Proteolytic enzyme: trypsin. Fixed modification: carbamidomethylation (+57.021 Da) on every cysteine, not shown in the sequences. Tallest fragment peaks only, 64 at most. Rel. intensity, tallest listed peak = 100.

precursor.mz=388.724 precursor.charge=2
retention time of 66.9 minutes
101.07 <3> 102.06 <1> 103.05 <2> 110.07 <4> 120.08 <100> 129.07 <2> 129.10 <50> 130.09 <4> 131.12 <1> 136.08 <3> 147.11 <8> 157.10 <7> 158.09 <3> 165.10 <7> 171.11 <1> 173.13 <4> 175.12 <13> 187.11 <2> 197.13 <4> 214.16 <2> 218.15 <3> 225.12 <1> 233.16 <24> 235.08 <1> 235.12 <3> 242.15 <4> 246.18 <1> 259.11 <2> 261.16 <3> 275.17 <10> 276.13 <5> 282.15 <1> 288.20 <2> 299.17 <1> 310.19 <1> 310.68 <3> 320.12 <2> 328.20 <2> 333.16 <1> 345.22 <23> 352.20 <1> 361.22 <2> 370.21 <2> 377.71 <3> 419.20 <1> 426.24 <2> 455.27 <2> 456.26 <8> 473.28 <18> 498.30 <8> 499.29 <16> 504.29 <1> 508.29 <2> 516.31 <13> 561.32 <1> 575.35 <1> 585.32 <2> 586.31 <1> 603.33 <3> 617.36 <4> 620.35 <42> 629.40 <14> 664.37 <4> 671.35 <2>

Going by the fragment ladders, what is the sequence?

Converting the precursor at m/z 388.724 (2+) to neutral mass gives 775.433 Da.

y-ion ladder, read starting at the C-terminus, from H2O plus a proton (19.018):
y1 175.12: +156.10 = R
y2 288.20: +113.08 = L/I
y3 345.22: +57.02 = G
y4 473.28: +128.06 = Q
y5 620.35: +147.07 = F
Gap from the last y ion to MH+: 156.09 = maybe R, or G + V; order not shown

What the steps support is [gap 156.09]FQGLR; they leave the rest open. Mass does not tell L from I, so L stands for either.

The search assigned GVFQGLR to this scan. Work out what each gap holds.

156.09: GV, 156.090 by calculation
Peptide mass: 775.434 Da (calculated).

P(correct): 0.99
Interpreted peaks: 120.08: immonium F | 129.10: a2 | 620.35: y5 | 345.22: y3 | 473.28: y4 | 175.12: y1 | 456.26: y4-NH3 | 157.10: b2 | 276.13: int. FQ | 101.07: immonium Q | 310.68: y5^2+ | 158.09: y1-NH3 | 603.33: y5-NH3 | 328.20: y3-NH3 | 455.27: y4-H2O | 288.20: y2 | 299.17: int. QGL | 333.16: int. FQG | 171.11: int. GL